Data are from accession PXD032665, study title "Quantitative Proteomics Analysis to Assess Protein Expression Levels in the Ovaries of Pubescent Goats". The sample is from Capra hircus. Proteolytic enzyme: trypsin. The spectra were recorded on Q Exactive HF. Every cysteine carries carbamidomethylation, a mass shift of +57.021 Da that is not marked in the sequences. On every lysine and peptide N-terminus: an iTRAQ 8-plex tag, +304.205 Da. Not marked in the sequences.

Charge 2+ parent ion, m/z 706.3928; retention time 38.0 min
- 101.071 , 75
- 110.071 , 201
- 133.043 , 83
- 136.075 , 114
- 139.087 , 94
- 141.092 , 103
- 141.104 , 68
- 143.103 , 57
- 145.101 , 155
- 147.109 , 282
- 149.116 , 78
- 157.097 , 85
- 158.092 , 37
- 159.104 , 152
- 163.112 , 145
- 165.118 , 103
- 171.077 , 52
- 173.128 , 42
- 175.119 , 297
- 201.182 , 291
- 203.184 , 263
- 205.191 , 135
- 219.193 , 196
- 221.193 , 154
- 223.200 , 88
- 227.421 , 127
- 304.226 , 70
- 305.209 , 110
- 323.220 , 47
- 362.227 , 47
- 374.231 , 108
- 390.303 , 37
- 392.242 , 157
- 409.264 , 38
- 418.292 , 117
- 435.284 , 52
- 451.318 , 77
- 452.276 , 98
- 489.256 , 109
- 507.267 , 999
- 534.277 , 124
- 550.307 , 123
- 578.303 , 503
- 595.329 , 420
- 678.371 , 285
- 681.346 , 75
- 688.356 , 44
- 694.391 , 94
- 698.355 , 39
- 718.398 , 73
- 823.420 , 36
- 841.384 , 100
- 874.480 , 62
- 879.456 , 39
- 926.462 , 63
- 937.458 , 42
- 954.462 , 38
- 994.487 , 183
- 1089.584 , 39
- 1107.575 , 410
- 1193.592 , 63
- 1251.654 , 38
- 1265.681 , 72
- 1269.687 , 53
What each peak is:
y1	175.119
y5	595.329
y6	694.391
y7	823.420
y8	937.458
y9	994.487
b1	418.292
b4	718.398
b6	874.480
y1-NH3	158.092
y5-NH3	578.303
b8-NH3	1107.575
a1	390.303
Y immonium	136.075
cleaved tag	305.209
Candidates, best first:
1. LGNEVGYSIR, probability 99%
Modifications: only the fixed ones
Molecular formula: C55[13C]7H102N17[15N]O19
Calculated monoisotopic mass: 1410.7774 Da
Error: -4.5 ppm